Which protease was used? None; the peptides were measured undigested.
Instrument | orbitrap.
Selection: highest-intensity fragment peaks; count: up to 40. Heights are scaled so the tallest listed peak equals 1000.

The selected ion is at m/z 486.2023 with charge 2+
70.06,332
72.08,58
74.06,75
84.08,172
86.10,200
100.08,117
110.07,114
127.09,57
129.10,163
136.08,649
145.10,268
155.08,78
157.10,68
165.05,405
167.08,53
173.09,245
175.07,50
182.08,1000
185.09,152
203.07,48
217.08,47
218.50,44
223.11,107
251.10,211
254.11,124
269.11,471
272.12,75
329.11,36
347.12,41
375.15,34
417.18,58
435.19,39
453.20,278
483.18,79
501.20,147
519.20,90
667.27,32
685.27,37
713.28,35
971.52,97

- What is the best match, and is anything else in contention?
  ATDSGSPSSY - high, 99%

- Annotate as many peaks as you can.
  70.06 = imm P, 74.06 = imm T, 136.08 = imm Y, 145.10 = a2, 155.08 = b2-H2O, 157.10 = internal-SP-CO, 167.08 = internal-SP-H2O, 173.09 = b2, 175.07 = internal-SS, 182.08 = y1, 185.09 = internal-SP, 203.07 = internal-DS, 217.08 = internal-TD, 251.10 = y2-H2O, 254.11 = internal-SPS-H2O, 269.11 = y2, 272.12 = internal-SPS, 347.12 = internal-DSGS, 375.15 = b4, 435.19 = y4-H2O, 453.20 = y4, 501.20 = b6-H2O, 519.20 = b6, 685.27 = b8-H2O

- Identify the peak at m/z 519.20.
  The identity of the m/z 519.20 peak is b6: the first 6 residues (ATDSGS), charge 1+.

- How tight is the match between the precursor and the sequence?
  Calc. m/z 486.2013, error +2.1 ppm.

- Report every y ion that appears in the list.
  y1, y2 and y4.